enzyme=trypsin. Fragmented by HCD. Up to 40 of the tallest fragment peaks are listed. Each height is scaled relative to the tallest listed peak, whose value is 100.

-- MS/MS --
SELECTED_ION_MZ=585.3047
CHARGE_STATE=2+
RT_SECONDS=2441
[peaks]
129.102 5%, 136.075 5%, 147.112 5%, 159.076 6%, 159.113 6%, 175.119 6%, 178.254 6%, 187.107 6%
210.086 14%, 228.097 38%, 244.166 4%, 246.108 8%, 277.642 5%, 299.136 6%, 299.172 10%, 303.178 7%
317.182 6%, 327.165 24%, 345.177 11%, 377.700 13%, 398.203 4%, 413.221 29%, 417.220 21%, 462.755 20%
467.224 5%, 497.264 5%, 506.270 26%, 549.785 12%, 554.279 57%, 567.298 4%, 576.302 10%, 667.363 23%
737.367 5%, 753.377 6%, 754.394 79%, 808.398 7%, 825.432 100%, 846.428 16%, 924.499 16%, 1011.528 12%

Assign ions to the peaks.
159.076: b2 | 159.113: internal SV-CO | 175.119: y1 | 187.107: internal SV | 228.097: b3-H2O | 246.108: b3 | 303.178: y2 | 317.182: a4 | 327.165: b4-H2O | 345.177: b4 | 377.700: y6(2+) | 398.203: b5-H2O | 413.221: y7(2+) | 417.220: y3 | 462.755: y8(2+) | 497.264: y9-H2O(2+) | 506.270: y9(2+) | 549.785: y10(2+) | 554.279: y4 | 576.302: p-H2O(2+) | 667.363: y5 | 737.367: y6-NH3 | 754.394: y6 | 808.398: y7-NH3 | 825.432: y7 | 924.499: y8 | 1011.528: y9

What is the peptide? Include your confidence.
ASSVASIHNQR - high

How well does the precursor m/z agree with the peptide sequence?
Calculation gives m/z 585.3047, hence an error of 0.0 ppm.

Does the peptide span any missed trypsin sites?
The peptide contains none.